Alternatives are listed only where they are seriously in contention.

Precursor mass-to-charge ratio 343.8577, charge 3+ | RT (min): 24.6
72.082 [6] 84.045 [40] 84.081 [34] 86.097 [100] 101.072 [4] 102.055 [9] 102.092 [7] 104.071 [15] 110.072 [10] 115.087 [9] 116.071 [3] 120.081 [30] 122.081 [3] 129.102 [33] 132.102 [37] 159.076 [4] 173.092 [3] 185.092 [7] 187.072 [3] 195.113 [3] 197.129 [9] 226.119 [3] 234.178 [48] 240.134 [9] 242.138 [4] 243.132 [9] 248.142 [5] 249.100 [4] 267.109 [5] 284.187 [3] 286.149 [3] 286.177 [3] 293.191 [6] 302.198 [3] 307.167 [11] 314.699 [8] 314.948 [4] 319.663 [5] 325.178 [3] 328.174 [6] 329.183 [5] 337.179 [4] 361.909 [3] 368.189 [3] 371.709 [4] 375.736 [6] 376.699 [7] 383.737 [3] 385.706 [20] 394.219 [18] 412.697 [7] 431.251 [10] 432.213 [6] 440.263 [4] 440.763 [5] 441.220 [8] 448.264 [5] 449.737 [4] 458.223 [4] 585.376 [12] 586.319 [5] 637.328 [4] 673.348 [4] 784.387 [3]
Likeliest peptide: KEAEKSPQL (confidence 99%)
Chemical formula: C44H76N12O16
Explained intensity: 46%
Bonds covered: 6 of 8
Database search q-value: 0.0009
Protein: WD repeat-containing protein WRAP73 (WRAP73, Q9P2S5)
Residues: 276-284
Protein's organism: Homo sapiens
Order not fixed by the main ion series: K1-A3
Peak annotations: 84.045: Imm-E-H2O, 84.081: Imm-K-NH3, 86.097: Imm-L/I, 101.072: Imm-Q, 102.055: Imm-E, 132.102: y1, 240.134: b2-H2O, 243.132: y2-NH3, 328.174: b6-H2O++, 329.183: b3, 337.179: b6++, 376.699: b7-H2O++, 385.706: b7++, 441.220: b8-NH3++, 449.737: b8++, 458.223: b4, 586.319: b5, 673.348: b6

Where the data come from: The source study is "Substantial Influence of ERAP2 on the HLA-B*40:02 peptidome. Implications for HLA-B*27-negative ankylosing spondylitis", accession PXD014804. Organism of origin: Homo sapiens. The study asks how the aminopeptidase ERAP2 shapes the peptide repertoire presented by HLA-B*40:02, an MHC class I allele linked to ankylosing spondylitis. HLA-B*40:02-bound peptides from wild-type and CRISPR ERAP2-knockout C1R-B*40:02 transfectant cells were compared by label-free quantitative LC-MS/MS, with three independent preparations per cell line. A protease was not used on the sample before the peptides were measured. For these measurements the instrument was Q Exactive and fragmentation was done by HCD.